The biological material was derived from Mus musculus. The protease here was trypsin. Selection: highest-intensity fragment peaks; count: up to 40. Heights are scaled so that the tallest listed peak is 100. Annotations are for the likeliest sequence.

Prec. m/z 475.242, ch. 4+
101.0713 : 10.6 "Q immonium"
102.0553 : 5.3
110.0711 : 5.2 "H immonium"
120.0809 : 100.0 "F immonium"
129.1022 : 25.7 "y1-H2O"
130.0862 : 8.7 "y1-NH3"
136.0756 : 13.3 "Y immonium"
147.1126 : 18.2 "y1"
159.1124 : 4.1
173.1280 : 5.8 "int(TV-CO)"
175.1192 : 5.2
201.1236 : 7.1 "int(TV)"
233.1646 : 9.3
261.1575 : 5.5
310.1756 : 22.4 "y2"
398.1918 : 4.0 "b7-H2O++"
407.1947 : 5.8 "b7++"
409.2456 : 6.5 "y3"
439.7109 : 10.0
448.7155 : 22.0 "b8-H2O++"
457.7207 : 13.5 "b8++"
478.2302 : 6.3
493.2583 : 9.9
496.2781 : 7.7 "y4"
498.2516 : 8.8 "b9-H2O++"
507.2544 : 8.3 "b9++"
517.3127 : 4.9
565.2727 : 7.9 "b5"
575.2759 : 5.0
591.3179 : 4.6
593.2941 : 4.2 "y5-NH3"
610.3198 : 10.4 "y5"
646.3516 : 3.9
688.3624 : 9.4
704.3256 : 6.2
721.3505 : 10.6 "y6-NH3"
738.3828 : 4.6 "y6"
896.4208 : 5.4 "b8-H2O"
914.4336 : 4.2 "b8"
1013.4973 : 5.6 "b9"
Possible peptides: {"DSKPHFTTVFQNSVYK": "very high"}
Elemental formula: C87H128N22O26 | Intensity explained: 79% | Backbone bonds with an ion: 10 of 15 | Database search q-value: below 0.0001 | Protein match: Protein C-mannosyl-transferase DPY19L1 (Dpy19l1, A6X919) | Protein positions: 724-739 | Observed mass: 1896.939 Da | Residues whose order the peaks leave open: D1-H5, F6-T7